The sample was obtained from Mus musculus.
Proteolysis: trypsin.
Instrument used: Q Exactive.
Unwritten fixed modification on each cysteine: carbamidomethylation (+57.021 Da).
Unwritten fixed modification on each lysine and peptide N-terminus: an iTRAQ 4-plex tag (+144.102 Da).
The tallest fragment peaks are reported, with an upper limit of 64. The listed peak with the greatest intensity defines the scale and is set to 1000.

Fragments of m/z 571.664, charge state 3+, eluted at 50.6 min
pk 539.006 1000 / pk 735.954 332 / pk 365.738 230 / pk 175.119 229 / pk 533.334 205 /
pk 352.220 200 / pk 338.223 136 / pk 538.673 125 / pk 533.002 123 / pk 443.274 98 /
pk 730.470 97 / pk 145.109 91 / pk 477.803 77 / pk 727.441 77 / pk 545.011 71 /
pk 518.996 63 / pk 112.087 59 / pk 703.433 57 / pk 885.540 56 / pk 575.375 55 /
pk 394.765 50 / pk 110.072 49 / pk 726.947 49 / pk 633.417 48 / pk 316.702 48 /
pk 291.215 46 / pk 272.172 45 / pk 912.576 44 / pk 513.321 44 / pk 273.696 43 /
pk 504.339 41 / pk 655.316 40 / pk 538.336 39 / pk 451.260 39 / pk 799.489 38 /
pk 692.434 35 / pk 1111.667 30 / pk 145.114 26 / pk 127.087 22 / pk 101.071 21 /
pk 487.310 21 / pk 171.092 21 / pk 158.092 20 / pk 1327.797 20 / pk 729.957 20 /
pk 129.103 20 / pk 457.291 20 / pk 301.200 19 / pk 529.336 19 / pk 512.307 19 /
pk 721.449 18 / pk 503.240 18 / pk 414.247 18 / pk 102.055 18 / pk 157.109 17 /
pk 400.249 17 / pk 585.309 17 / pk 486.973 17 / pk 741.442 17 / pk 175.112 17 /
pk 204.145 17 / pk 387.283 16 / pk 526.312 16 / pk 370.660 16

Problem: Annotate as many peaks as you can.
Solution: 539.006 (precursor-H3PO4³⁺); 365.738 (y5²⁺); 175.119 (y1); 352.220 (b4²⁺); 443.274 (b6-H3PO4²⁺); 730.470 (y5); 145.109 (cleaved tag); 112.087 (immonium R-NH3); 703.433 (b4); 885.540 (b6-H3PO4); 575.375 (b3); 633.417 (y4); 912.576 (y7-H3PO4); 273.696 (y3²⁺); 504.339 (b2); 799.489 (b5-NH3); 692.434 (y10-H3PO4²⁺); 1111.667 (y9-H3PO4); 101.071 (immonium Q); 487.310 (b2-NH3); 158.092 (y1-NH3); 157.109 (y1-H2O); 400.249 (b5-NH3²⁺); 204.145 (a1)

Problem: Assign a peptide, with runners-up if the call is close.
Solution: SKAQLS(ph)PSVKR (prob. 0.99)

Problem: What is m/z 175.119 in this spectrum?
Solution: m/z: 175.119 | Ion: y1 | Description: the last residue (R), charge 1+

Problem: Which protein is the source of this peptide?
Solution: Biorientation of chromosomes in cell division protein 1-like 1 (Bod1l, E9Q6J5), residues 2995 to 3005.

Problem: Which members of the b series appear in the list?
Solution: b2, b3 and b4.

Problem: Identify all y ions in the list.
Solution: y1, y3, y4 and y5.